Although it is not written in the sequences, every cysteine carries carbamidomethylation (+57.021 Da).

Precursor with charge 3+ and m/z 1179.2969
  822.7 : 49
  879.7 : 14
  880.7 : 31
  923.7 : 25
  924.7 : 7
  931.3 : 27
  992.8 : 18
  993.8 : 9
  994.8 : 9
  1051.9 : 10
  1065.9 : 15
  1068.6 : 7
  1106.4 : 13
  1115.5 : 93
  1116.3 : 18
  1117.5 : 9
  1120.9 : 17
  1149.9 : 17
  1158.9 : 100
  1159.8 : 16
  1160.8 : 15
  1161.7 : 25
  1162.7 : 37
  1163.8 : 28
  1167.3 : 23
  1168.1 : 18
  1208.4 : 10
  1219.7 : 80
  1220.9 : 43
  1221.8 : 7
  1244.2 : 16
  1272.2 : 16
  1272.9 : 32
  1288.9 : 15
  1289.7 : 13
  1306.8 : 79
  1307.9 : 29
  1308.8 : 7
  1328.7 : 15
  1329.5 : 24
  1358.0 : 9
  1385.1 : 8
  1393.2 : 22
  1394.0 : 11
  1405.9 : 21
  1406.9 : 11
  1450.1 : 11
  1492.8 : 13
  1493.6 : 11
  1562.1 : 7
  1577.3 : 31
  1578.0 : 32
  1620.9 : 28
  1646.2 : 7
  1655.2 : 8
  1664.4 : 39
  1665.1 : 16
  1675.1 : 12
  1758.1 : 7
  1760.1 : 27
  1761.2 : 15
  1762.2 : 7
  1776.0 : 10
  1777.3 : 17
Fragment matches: 822.7 y7, 923.7 y8 +T, 1162.7 y11 +PAA, 1405.9 y14 +VSG, 1760.1 y18, 880.7 y18++, 931.3 y19++ +T, 1208.4 y25++, 1272.2 y27++ +GA, 1328.7 y28++ +L, 1393.2 y29++ +Q, 1492.8 y31++ +SL, 1577.3 y33++ +PA, 1051.9 y33+++, 1664.4 y35++ +SS, 1675.1 b18, 1776.0 b19 +T, 1065.9 b23++, 1655.2 y35-H2O++, 1758.1 b19-H2O, 879.7 b19-H2O++ or b9, 1106.4 b24-H2O++ or y23-H2O++, 1115.5 y23++ or b24++, 1158.9 y24++ or b25++, 1219.7 y12 or b13, 1306.8 y13 or b14, 924.7 y8 M+1, 1163.8 y11 M+1, 1406.9 y14 M+1, 1761.2 y18 M+1
Peptide: AHSSPASLQLGAVSPGTLTPTGVVSGPAATPTAQHLR picked at isotope +1
Confidence: more likely than not
Alternative assignments: AHSSPASLQ[Deamidated]LGAVSPGTLTPTGVVSGPAATPTAQHLR [less likely]
Observed mass: 3534.869 Da (M+1 peak)

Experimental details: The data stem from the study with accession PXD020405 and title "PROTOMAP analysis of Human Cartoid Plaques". The sample comes from Homo sapiens. Conditions of this sample: material: carotid atherosclerotic plaque tissue; clinical group: carotid atherosclerosis; method: SDS-PAGE in-gel tryptic digest, label-free LC-MS/MS; fraction: gel band 8. Digestion of the proteins employed trypsin. Note that fragmentation was by CID. Fragment m/z values are accurate only to about 0.5.